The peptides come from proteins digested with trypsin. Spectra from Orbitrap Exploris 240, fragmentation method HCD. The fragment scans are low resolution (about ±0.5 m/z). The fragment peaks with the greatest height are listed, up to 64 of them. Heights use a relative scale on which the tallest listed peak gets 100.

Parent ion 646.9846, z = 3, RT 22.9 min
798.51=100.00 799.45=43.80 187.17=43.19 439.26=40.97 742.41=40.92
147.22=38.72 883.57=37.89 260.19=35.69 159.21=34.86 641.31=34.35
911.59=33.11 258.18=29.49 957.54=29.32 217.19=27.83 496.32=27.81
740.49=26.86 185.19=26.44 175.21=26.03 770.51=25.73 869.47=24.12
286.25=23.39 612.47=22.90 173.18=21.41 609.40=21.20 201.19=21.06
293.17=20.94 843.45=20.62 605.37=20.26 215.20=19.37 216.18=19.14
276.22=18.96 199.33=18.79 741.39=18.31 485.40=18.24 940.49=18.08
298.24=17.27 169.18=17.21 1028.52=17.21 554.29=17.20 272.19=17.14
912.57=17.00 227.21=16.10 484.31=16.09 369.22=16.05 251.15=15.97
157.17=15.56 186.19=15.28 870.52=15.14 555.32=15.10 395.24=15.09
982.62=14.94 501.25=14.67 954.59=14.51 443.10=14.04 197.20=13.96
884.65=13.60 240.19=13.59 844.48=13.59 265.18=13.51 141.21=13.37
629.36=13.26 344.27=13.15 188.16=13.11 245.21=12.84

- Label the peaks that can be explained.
  798.51 → b7
799.45 → b7 isotope
187.17 → b2
439.26 → y3
742.41 → y6
147.22 → y1
159.21 → a2
911.59 → b8
258.18 → a3 or y2-18
957.54 → y8
770.51 → a7
286.25 → b3
843.45 → y7
276.22 → y2
940.49 → y8-17
169.18 → b2-18
1028.52 → y9
554.29 → y4
912.57 → b8 isotope
982.62 → b9
844.48 → y7 isotope

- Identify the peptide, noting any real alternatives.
  1. ADVIRDQIANTTSDYEK (confident, 99%)

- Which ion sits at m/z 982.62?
  m/z 982.62 = b9; the first 9 residues (ADVIRDQIA), charge 1+.